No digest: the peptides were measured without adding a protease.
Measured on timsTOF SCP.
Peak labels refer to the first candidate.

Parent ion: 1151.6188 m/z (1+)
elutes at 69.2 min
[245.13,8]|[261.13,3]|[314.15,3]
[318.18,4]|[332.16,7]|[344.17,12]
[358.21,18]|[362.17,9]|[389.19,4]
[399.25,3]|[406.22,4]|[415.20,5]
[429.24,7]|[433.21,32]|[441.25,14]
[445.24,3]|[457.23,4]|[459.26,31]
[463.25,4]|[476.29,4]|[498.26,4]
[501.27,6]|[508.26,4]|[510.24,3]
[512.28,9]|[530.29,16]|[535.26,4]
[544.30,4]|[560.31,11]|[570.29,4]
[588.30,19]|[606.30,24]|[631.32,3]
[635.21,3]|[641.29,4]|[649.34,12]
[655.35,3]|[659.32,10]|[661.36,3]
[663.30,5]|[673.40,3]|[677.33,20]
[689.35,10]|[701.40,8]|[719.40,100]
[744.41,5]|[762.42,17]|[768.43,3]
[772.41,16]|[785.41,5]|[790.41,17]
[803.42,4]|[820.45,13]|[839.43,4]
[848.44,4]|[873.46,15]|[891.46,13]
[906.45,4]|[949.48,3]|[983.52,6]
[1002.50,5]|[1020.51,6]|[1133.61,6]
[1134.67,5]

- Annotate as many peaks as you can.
  m/z 719.40: y6+
m/z 433.21: b4+
m/z 459.26: int TPFL
m/z 606.30: int PYTPF
m/z 677.33: b6+
m/z 588.30: int PFLTE
m/z 358.21: int PFL
m/z 762.42: a7+
m/z 790.41: b7+
m/z 772.41: b7-H2O+
m/z 873.46: b8-H2O+
m/z 820.45: y7+
m/z 891.46: b8+
m/z 649.34: a6+
m/z 659.32: b6-H2O+
m/z 362.17: int PYT
m/z 245.13: int PF
m/z 701.40: y6-H2O+
m/z 332.16: b3+
m/z 1133.61: p-H2O+
m/z 1020.51: b9+
m/z 983.52: y8+
m/z 1002.50: b9-H2O+
m/z 261.13: int PY

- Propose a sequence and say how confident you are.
  APYTPFLTEL (confidence 0.99)